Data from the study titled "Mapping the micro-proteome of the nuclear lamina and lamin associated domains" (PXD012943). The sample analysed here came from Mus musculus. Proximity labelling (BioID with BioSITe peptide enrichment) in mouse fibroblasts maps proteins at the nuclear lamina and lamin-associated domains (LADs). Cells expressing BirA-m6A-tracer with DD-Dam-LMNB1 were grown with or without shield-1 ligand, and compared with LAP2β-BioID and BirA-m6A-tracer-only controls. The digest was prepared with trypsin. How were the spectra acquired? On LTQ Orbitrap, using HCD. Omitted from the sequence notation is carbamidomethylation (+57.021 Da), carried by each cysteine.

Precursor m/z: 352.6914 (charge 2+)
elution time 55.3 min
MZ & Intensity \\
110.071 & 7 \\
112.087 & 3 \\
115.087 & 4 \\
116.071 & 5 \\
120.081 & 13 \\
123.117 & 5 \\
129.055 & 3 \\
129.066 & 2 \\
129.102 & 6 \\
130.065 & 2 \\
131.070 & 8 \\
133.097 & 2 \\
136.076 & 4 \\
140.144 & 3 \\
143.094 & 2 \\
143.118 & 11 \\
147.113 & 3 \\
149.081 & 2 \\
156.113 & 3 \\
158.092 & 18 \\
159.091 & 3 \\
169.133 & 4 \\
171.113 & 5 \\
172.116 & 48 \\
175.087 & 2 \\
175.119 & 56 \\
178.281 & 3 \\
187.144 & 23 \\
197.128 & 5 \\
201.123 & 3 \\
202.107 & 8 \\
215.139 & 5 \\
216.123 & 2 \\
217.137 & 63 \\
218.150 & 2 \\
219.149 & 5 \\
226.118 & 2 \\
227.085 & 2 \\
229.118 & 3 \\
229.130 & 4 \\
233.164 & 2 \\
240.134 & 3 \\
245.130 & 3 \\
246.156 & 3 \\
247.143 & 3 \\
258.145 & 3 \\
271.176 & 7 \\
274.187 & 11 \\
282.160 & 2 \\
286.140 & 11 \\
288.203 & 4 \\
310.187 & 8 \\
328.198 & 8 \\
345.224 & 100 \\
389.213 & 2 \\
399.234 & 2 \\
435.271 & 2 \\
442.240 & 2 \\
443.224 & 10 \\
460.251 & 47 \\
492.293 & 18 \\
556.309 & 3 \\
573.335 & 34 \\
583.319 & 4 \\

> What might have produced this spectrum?
MLAGNAK, 0.85 / MLGAGGAK, 0.10

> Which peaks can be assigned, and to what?
129.102: y1-18
147.113: y1
201.123: y2-17
217.137: a2
218.150: y2
245.130: b2
389.213: y4
443.224: y5-17
460.251: y5
556.309: y6-17
573.335: y6

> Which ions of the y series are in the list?
y1, y2, y4, y5 and y6.

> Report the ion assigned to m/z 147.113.
m/z 147.113 corresponds to y1, i.e. the last residue (K), charge 1+.

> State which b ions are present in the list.
b2.